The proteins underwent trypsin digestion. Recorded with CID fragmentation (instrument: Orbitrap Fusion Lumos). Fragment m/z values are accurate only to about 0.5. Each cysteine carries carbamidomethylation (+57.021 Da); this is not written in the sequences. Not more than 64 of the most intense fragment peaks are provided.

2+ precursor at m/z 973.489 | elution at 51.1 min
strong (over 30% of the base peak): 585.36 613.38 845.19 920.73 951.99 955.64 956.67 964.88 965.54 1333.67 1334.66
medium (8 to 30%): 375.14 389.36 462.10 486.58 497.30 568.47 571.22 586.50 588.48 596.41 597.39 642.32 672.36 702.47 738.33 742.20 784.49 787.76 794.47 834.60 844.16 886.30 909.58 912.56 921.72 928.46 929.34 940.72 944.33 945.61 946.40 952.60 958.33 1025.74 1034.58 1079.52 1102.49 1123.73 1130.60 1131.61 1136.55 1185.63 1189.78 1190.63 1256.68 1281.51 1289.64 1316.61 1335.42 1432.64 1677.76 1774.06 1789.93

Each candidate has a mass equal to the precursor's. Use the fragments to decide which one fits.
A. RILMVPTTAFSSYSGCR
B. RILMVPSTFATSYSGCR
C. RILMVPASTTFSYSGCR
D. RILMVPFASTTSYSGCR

A, i.e. RILMVPTTAFSSYSGCR. Tally of matched b and y ions: 10 for A, 6 for B, 6 for C and 7 for D.

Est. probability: 0.99
Matched peaks:
375.14: y3-NH3
462.10: y4-NH3
497.30: b4-NH3
568.47: y10²⁺
585.36: a5
596.41: b5-NH3
613.38: b5
642.32: y5
794.47: b7-NH3
912.56: b8
946.40: y8-NH3
964.88: precursor-H2O²⁺
1034.58: y9
1130.60: b10
1131.61: b10 M+1
1316.61: y12-NH3
1333.67: y12
1432.64: y13
1789.93: y16